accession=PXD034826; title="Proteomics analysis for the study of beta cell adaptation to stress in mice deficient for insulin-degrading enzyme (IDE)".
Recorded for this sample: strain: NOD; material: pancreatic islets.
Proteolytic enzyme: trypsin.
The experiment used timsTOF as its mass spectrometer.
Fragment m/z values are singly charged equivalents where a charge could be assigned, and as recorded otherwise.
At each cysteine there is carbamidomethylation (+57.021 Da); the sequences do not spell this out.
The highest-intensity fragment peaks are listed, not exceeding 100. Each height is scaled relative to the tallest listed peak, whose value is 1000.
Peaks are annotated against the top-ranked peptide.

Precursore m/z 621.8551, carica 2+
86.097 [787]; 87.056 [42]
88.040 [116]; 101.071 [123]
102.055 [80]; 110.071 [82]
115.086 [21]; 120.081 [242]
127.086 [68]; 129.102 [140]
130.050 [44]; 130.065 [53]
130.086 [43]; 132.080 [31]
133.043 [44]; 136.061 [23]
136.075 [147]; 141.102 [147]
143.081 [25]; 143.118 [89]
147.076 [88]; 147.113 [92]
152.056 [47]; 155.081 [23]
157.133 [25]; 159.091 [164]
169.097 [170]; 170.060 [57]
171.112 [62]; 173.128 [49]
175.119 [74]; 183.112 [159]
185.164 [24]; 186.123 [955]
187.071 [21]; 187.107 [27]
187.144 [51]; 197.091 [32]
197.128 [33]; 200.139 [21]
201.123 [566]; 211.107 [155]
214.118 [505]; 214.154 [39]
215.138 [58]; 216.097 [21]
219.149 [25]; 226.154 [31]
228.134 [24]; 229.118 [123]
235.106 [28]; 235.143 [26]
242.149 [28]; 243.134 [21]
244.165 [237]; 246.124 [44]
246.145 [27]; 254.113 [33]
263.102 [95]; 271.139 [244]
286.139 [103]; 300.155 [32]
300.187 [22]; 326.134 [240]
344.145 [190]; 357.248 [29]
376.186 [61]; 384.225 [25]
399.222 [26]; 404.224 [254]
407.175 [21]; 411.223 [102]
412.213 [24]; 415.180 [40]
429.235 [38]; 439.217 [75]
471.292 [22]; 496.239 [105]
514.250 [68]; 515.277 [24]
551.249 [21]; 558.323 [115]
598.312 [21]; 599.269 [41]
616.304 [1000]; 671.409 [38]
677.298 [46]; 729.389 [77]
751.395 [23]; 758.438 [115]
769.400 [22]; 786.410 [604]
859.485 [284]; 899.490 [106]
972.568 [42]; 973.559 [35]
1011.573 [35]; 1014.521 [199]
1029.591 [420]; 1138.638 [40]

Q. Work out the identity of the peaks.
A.
y1 +K 147.113
y2 +P 244.165
y3 +L 357.248
y4 +N 471.292
y5 +S 558.323
y6 +I 671.409
y7 +S 758.438
y8 +T 859.485
y9 +L 972.568
y10 +G 1029.591
b2 +NV 214.118
b3 +G 271.139
b4 +L 384.225
y1-H2O 129.102
y1-NH3 130.086
y2-H2O 226.154
y10-H2O 1011.573
b2-NH3 197.091
b3-NH3 254.113
a1 87.056
a2 186.123
Imm-L/I 86.097

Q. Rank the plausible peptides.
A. NVGLTSISNLPK
Confidence: 0.99
Not ruled out: -